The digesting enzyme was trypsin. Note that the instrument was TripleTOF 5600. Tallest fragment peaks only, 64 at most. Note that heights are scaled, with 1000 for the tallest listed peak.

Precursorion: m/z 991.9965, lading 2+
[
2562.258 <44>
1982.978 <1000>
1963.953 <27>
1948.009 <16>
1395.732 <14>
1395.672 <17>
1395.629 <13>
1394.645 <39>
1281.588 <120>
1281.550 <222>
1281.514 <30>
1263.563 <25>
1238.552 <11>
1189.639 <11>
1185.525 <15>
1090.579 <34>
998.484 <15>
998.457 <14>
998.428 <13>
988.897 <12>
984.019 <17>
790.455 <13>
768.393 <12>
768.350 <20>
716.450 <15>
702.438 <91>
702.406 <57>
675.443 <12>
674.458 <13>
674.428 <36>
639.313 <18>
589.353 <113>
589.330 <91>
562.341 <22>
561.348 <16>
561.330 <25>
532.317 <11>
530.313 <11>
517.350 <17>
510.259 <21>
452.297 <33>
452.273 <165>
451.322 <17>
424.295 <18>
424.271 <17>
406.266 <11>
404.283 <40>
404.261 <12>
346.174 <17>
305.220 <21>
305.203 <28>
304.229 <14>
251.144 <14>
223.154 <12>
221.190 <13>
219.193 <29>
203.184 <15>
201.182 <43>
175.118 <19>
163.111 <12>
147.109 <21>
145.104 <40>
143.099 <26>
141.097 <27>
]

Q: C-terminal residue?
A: Arginine [R].

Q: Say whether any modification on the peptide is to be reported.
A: Yes. To report: an iTRAQ 8-plex tag on the N-terminus.

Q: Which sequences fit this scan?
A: (itraq8)-FHLPGETEEEFSTR, 0.99

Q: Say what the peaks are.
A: y1 (175.118); y3-NH3 (346.174); b1 (452.273); y4 (510.259); a2 (561.348); b2 (589.330); y5 (639.313); a3 (674.428); b3 (702.438); y6 (768.350); y8 (998.428); y11-H2O (1263.563); y11 (1281.550); y12 (1394.645)

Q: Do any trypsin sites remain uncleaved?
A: No.

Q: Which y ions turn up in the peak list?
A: y1, y4, y5, y6, y8, y11 and y12.

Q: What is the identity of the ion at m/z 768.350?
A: mz=768.350; ion=y6; description=the last 6 residues (EEFSTR), charge 1+